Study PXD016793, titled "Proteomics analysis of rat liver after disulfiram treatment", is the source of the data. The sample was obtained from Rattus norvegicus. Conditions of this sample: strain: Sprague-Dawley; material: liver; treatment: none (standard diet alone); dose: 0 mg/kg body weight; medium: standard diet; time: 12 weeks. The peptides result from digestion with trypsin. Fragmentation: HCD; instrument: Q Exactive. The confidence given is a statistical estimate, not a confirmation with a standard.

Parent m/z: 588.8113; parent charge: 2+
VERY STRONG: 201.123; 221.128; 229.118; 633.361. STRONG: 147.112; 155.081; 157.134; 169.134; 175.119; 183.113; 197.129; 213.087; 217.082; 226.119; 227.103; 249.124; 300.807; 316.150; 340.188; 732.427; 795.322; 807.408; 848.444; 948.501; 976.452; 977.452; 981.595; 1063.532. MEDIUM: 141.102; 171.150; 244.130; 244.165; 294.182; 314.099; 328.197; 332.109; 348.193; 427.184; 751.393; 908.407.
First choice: LDSEVPEIFK (confident)
Calculated monoisotopic mass: 1175.6074 Da | Intensity explained: 40% | Backbone bonds with an ion: 7 of 9 | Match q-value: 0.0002 | Protein: Prospero homeobox 1 (Prox1, A0A8I6A8R7) | Location: 608-617 | Protein's organism: Rattus norvegicus | Neutral mass: 1175.608 Da | Residues whose order the peaks leave open: P6-I8
Fragment annotation: y1 147.112, y2 294.182, y5 633.361, y6 732.427, y8 948.501, y9 1063.532, b2 229.118, b3 316.150, b4-H2O 427.184, a2 201.123, internal-DSE-H2O 314.099, internal-DSE 332.109, internal-PEI 340.188